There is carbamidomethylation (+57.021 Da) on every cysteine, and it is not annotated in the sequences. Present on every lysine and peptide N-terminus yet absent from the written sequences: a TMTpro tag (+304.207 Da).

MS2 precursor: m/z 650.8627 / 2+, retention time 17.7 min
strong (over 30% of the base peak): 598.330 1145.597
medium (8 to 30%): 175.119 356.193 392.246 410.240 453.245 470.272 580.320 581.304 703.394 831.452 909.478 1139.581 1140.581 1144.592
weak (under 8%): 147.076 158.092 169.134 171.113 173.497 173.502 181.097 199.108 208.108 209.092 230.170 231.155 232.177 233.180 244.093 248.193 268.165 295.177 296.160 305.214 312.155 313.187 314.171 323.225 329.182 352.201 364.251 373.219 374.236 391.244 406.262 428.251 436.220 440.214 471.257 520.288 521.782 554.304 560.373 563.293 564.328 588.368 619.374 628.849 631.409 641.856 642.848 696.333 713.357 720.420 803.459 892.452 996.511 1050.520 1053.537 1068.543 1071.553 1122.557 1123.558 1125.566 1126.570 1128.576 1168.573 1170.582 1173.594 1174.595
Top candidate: SPVDQPPTR - 0.99
Modifications: only the fixed ones | Chemical formula: C50[13C]7H94N14[15N]2O18 | Error: +0.1 ppm | Share of listed intensity explained: 63% | Bonds covered: 6 of 8 | From protein: Myocardin related transcription factor B (Mrtfb, A0A8I6GJE3) | Organism: Rattus norvegicus | Neutral mass: 1299.711 Da
Interpreted peaks: 598.330 y5 | 703.394 b4 | 392.246 b1 | 470.272 y4 | 453.245 y4-NH3 | 581.304 y5-NH3 | 909.478 y8 | 580.320 y5-H2O | 356.193 y3-NH3 | 175.119 y1 | 831.452 b5 | 305.214 tag ion | 588.368 b3 | 364.251 a1 | 312.155 internal PVD | 373.219 y3 | 713.357 y6 | 440.214 internal PVDQ | 181.097 internal PT-H2O | 560.373 a3 | 641.856 parent-H2O(2+) | 296.160 internal PPT | 171.113 internal PT-CO | 158.092 y1-NH3 | 892.452 y8-NH3 | 244.093 internal DQ | 199.108 internal PT | 803.459 a5 | 696.333 y6-NH3

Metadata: The material is from Rattus norvegicus. Digestion: trypsin. Fragment spectra were generated by HCD and measured on Orbitrap Fusion.